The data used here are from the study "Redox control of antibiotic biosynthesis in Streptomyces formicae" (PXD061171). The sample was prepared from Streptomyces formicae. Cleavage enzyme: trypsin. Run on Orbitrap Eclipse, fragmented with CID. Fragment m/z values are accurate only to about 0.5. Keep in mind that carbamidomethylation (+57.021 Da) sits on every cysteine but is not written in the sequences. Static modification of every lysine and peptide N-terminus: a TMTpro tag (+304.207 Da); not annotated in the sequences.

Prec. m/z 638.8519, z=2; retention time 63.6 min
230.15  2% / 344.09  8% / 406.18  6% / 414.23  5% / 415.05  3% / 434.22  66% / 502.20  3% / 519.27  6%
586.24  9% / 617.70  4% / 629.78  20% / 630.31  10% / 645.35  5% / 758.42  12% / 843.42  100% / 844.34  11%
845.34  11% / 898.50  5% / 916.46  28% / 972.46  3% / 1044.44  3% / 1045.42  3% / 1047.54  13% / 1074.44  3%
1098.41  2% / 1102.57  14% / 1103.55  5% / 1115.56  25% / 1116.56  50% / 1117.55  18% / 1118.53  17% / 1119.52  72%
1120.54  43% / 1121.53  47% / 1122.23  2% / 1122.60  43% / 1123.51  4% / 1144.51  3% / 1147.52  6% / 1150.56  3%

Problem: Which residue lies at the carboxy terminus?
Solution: Arginine (R).

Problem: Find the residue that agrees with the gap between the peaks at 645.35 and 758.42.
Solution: Measured gap 113.07 versus residue mass 113.08: a match to leucine or isoleucine (L/I).

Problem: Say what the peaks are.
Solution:
843.42: y7
434.22: b1
916.46: b6
629.78: p-H2O^2
1102.57: b7
758.42: b4
844.34: y7 isotope
344.09: y2-NH3
519.27: y4
406.18: a1
414.23: y3-H2O
898.50: b6-H2O
1103.55: b7 isotope
645.35: b3
502.20: y4-NH3

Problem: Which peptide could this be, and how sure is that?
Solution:
  EPNISAWR (prob. 99%)

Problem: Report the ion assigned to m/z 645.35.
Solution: m/z 645.35 represents b3, namely the first 3 residues (EPN), charge 1+.

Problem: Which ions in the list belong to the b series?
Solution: b1, b3, b4, b6 and b7.

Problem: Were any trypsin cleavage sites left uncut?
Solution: Missed sites: 0.

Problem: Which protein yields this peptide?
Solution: phospholipase C (KY5_5660, A0A291QGJ5), residues 459 to 466.